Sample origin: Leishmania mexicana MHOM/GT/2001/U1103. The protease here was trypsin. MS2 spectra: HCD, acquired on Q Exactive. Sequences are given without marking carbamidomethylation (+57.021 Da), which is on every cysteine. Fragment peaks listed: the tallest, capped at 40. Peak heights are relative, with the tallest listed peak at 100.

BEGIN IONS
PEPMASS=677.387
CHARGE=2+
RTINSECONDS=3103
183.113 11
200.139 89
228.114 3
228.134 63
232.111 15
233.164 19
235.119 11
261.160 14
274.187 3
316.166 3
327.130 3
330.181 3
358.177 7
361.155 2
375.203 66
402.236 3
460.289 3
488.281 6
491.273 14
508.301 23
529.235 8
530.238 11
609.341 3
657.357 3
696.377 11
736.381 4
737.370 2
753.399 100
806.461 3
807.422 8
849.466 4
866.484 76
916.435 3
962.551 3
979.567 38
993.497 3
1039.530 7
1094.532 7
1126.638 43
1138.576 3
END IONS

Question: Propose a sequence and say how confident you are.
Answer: NIFLIGSTPHVR (0.99)

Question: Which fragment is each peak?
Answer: 274.187 y2, 508.301 y4, 609.341 y5, 696.377 y6, 753.399 y7, 866.484 y8, 979.567 y9, 1126.638 y10, 228.134 b2, 375.203 b3, 488.281 b4, 491.273 y4-NH3, 358.177 b3-NH3, 200.139 a2, 460.289 a4, 233.164 int IF-CO, 235.119 int PH, 261.160 int IF

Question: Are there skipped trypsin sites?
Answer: No missed sites.